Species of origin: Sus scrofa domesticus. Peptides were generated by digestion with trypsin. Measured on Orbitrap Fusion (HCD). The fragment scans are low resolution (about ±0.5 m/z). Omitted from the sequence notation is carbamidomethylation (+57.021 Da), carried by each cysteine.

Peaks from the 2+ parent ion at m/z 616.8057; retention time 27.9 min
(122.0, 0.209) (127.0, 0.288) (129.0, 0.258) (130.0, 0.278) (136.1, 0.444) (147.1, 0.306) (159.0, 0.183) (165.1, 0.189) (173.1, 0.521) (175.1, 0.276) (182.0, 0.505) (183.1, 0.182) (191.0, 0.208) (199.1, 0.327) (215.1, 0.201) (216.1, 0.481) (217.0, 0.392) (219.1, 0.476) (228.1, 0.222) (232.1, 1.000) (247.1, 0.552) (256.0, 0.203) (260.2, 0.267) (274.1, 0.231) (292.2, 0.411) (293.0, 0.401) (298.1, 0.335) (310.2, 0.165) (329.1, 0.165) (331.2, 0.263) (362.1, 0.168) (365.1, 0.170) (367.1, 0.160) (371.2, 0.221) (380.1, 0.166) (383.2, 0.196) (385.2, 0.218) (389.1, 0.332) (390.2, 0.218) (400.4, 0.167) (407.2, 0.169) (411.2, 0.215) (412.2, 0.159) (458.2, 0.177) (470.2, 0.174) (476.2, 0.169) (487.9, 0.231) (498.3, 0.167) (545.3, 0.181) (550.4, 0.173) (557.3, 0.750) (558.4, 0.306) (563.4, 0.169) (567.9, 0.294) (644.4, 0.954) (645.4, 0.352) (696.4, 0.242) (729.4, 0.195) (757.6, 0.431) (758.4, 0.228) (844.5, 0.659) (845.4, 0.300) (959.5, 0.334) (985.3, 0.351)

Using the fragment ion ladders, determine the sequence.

Neutral mass 1231.597 Da (precursor m/z 616.8057, 2+).

The y ladder begins at 19.018 (water plus a proton) and is read from the C-terminus:
y1 147.1: +128.1 = K/Q
y2 260.2: +113.1 = L/I
y3 331.2: +71.0 = A
y5 557.3: +226.1 = maybe E + P, or L/I + L/I; order not shown
y6 644.4: +87.1 = S
y7 757.6: +113.2 = L/I
y8 844.5: +86.9 = S
y9 959.5: +115.0 = D
From the final y ion to the full peptide (MH+): 273.1 = maybe C(+57.02) + L/I, or S + W; order not shown

Start at 1.007 (a proton) and follow the b series from the N-terminus:
b2 173.1: +172.1 = maybe A + T, or D + G; order not shown
b3 274.1: +101.0 = T
b4 389.1: +115.0 = D
b5 476.2: +87.1 = S

Putting the steps together: <172.1>TDSLS<226.1>AL(K/Q). This is not a full sequence. Mass does not tell L from I, so L stands for either.

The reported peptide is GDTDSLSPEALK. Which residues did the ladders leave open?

172.1 = GD (calculated 172.048)
226.1 = PE (calculated 226.095)
The whole peptide comes to 1231.593 Da, against 1231.597 measured.

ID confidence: very high
Explained peaks:
147.1: y1
173.1: b2
256.0: b3-H2O
260.2: y2
274.1: b3
331.2: y3
371.2: b4-H2O
389.1: b4
458.2: b5-H2O
476.2: b5
557.3: y5
558.4: y5 M+1
644.4: y6
645.4: y6 M+1
757.6: y7
758.4: y7 M+1
844.5: y8
845.4: y8 M+1
959.5: y9